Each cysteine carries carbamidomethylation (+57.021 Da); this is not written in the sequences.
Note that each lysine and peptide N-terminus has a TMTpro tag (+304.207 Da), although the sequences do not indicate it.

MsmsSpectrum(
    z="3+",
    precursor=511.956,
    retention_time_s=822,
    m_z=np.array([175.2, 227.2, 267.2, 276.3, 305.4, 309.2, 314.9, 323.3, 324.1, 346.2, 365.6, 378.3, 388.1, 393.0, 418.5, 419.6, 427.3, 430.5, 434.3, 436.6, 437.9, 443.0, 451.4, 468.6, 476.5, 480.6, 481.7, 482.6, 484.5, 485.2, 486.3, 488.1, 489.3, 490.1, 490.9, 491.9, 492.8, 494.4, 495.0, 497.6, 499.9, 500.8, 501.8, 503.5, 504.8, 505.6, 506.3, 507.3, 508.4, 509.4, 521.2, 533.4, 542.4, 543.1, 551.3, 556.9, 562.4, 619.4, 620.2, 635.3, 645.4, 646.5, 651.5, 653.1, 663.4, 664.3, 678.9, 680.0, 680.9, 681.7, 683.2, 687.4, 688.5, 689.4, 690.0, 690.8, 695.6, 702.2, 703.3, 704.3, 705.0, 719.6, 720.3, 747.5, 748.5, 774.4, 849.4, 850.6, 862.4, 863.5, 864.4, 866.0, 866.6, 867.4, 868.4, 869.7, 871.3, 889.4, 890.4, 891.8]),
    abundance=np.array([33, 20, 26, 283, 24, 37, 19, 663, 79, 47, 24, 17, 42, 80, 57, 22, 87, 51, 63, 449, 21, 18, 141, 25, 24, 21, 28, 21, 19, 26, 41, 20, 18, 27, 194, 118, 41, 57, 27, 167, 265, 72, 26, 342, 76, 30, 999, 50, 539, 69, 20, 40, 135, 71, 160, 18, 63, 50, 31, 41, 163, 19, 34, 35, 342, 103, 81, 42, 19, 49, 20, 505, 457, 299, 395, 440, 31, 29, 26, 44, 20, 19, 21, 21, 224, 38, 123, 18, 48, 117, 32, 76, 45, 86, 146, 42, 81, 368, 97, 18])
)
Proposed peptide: EQTPEHGK
Estimated confidence: 99%
Modifications: only the fixed ones
Elemental formula: C54[13C]14H110N14[15N]4O21
Calculated monoisotopic mass: 1532.8444 Da
Source protein: Ribosomal L1 domain-containing protein 1 (RSL1D1, O76021)
Residues whose order the peaks leave open: E1-Q2
Marked peaks: 451.4 y1 +K, 508.4 y2 +G, 645.4 y3 +H, 323.3 y3 2+, 774.4 y4 +E, 436.6 y5 2+ +P, 562.4 b2 +EQ, 663.4 b3 +T, 889.4 b5 +PE, 542.4 b7 2+ +HG, 427.3 y5-H2O 2+, 506.3 precursor-H2O 3+, 509.4 y2 iso1, 646.5 y3 iso1, 664.3 b3 iso1, 890.4 b5 iso1

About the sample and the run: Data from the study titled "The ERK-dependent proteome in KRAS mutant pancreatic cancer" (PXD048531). The sample was prepared from Homo sapiens. Cleaved with trypsin. The instrument was Orbitrap Fusion Lumos, and the fragmentation method was CID. Expect fragment mass errors of up to 0.5 m/z.